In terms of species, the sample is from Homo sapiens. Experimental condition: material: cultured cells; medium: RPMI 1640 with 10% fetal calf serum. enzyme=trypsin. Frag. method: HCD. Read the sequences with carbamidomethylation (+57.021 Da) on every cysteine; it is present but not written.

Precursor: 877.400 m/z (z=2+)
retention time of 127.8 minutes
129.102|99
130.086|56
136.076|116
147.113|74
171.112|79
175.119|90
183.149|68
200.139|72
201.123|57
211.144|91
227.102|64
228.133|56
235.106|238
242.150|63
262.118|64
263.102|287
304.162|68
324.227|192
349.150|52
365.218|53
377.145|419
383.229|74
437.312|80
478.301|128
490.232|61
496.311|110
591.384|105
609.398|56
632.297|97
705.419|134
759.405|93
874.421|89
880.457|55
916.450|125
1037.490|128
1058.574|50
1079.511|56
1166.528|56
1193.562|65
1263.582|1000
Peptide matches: {"DFNLPEYDLNVEER selected as M+1": "strong"}
PTMs: none
Chemical formula: C77H113N19O28
Calculated mass: 1751.8002 Da
Intensity explained: 65%
From protein: Erbin (ERBIN, Q96RT1)
Location: 727-740
Labelled peaks: 1263.582 = y10, 377.145 = b3, 263.102 = b2, 235.106 = a2, 1037.490 = y8, 136.076 = immonium Y, 632.297 = y10^2+, 759.405 = y6, 211.144 = internal LP, 175.119 = y1, 874.421 = y7, 200.139 = internal NL-CO, 183.149 = internal LP-CO, 304.162 = y2, 262.118 = internal FN, 227.102 = internal PE, 490.232 = b4, 228.133 = internal NL, 1166.528 = y9, 349.150 = a3